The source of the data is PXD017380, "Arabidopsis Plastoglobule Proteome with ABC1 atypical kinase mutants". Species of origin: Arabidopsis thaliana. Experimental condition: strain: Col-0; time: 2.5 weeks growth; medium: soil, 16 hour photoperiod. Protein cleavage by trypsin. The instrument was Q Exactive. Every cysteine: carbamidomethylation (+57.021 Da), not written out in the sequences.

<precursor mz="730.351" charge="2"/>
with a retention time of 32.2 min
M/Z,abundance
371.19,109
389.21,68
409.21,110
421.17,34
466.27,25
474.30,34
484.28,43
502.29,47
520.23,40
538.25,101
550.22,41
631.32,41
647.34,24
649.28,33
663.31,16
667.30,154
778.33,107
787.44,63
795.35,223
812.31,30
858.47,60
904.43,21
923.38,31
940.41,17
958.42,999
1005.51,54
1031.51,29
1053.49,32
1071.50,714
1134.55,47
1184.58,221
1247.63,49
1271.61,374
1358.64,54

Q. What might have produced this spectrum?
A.
#1 TSSLLYQEEFDK (prob. 99%)

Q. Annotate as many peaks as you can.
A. 409.21 y3 +FDK, 538.25 y4 +E, 667.30 y5 +E, 795.35 y6 +Q, 958.42 y7 +Y, 1071.50 y8 +L, 1184.58 y9 +L, 1271.61 y10 +S, 1358.64 y11 +S, 389.21 b4, 502.29 b5 +L, 649.28 y5-H2O, 778.33 y6-NH3, 940.41 y7-H2O, 1053.49 y8-H2O, 484.28 b5-H2O, 647.34 b6-H2O, 904.43 b8-H2O, 474.30 a5, 421.17 internal YQE, 550.22 internal YQEE

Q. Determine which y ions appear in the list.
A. y3, y4, y5, y6, y7, y8, y9, y10 and y11.